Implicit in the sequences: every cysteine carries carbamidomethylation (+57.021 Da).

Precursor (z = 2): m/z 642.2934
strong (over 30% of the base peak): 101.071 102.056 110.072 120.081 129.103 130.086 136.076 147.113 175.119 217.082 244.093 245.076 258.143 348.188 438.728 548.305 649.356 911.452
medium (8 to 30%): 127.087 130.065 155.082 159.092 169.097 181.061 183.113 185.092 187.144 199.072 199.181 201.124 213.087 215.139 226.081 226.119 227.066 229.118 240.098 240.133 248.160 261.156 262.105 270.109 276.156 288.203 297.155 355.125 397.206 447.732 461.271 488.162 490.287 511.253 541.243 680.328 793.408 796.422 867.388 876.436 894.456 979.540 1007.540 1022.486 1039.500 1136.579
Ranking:
  DEQDFTSISNK [confident, 99%]
Modified residues: none | Bonds covered: 9 of 10 | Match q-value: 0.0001 | From protein: NEDD8-activating enzyme E1 regulatory subunit (ula-1, Q18217) | Location: 470-480
Interpreted peaks:
101.071  Q immonium
102.056  E immonium
120.081  F immonium
129.103  y1-H2O
130.086  y1-NH3
147.113  y1
183.113  int SI-H2O
201.124  int SI
217.082  a2
227.066  b2-H2O
244.093  int QD
245.076  b2
261.156  y2
348.188  y3
355.125  b3-H2O
461.271  y4
488.162  b4
511.253  y9-H2O 2+
548.305  y5
649.356  y6
796.422  y7
911.452  y8
1022.486  y9-NH3
1039.500  y9

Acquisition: The study covers Caenorhabditis elegans and Homo sapiens. Proteins were proteolysed with trypsin. Fragmentation by HCD; spectra measured on Q Exactive HF.